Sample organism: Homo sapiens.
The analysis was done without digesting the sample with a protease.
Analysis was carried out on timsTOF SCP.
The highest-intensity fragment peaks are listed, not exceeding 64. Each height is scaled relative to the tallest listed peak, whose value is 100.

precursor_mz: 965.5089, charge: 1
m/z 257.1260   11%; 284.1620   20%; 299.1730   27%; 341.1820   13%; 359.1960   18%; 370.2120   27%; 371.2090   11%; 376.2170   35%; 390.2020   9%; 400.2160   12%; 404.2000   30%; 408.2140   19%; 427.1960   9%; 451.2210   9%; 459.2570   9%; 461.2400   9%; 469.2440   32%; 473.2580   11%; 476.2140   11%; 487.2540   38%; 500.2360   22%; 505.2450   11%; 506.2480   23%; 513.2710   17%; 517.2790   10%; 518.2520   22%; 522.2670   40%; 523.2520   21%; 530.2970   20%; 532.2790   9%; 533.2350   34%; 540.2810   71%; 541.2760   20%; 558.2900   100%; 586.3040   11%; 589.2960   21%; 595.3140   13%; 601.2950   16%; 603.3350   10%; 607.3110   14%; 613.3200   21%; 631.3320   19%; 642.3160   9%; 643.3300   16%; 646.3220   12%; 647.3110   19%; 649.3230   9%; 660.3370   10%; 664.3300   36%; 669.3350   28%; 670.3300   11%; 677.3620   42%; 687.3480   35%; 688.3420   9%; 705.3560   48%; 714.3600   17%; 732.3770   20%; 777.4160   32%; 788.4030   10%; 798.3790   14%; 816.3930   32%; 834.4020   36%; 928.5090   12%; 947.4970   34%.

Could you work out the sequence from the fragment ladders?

Converting the precursor at m/z 965.5089 (1+) to neutral mass gives 964.502 Da.

y series, read from the C-terminus, starting from water plus a proton (19.018):
y? 408.2140: +389.1962 = a stretch that the mass alone does not identify
y? 607.3110: +199.0970 = a mass that would fit A + Q
y? 664.3300: +57.0190 = G
y? 777.4160: +113.0860 = L/I
Delta mass, final y ion to intact peptide (MH+): 188.09 = a mass that would fit S + T

b ladder, read from the N-terminal end, beginning with a proton (1.007):
b? 359.1960: +358.1887 = a stretch that the mass alone does not identify
b? 487.2540: +128.0580 = Q
b? 558.2900: +71.0360 = A
b? 705.3560: +147.0660 = F
b? 834.4020: +129.0460 = E
Last b ion to whole peptide (MH+, less water): 113.10 = L/I

That gives [188.09 Da]LGQAFEL; these steps do not settle the rest. Leu and Ile weigh the same, so both are written L.

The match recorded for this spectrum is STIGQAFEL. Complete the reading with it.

The gap of 188.09 is ST, calculated 188.080.
The peptide's calculated mass is 964.487 Da.

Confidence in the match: 99%
Annotation:
257.1260 → int GQA
299.1730 → int IGQ
341.1820 → b4-H2O+
359.1960 → b4+
370.2120 → int IGQA
371.2090 → int IGQA 13C
390.2020 → y3-H2O+
400.2160 → int TIGQ
404.2000 → int GQAF
408.2140 → y3+
459.2570 → a5+
461.2400 → y4-H2O+
469.2440 → b5-H2O+
476.2140 → int QAFE
487.2540 → b5+
530.2970 → a6+
540.2810 → b6-H2O+
541.2760 → b6-H2O+ 13C
558.2900 → b6+
589.2960 → y5-H2O+
607.3110 → y5+
646.3220 → y6-H2O+
647.3110 → y6-NH3+
664.3300 → y6+
677.3620 → a7+
687.3480 → b7-H2O+
688.3420 → b7-H2O+ 13C
705.3560 → b7+
777.4160 → y7+
816.3930 → b8-H2O+
834.4020 → b8+